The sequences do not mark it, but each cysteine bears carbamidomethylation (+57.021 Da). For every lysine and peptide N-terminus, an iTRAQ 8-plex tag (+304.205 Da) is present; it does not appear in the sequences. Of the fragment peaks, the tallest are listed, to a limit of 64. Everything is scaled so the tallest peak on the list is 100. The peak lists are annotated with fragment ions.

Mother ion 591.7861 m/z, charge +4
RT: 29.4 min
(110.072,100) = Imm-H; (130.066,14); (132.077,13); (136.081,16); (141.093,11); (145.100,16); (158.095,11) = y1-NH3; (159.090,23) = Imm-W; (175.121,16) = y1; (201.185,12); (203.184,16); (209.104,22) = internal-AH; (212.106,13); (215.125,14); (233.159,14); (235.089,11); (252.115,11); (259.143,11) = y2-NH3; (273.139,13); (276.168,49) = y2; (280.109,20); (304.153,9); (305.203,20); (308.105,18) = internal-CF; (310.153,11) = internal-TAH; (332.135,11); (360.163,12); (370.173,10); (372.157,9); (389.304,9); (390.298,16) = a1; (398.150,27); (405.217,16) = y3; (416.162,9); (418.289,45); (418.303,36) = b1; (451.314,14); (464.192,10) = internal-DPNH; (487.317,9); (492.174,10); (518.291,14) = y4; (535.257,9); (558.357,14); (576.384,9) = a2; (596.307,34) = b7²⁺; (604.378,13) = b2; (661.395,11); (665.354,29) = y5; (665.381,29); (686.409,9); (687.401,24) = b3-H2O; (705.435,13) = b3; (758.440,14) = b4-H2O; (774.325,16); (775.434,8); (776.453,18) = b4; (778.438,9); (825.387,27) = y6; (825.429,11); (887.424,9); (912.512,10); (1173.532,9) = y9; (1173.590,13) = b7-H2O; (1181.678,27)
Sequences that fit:
  IWTAHYDPNHCFIETR | 0.99
PTMs: only the fixed ones
Formula: C100[13C]7H154N29[15N]O29S
Matched intensity: 50%
Backbone bonds with an ion: 11 of 15
Protein: Alpha-1,3/1,6-mannosyltransferase ALG2 (Alg2, A6KJG8)
Measured neutral mass: 2363.115 Da
Order not shown by the fragments: H5-D7, P8-H10

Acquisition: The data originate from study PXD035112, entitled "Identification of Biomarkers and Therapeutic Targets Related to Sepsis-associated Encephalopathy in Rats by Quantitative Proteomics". Taxonomy: Rattus norvegicus. The sample: strain: Sprague-Dawley; material: whole brain tissue; time: 24 h after surgery; mixed groups: cecal ligation and puncture sepsis and sham surgery. Protease for the digest: trypsin. Data were collected on TripleTOF 5600.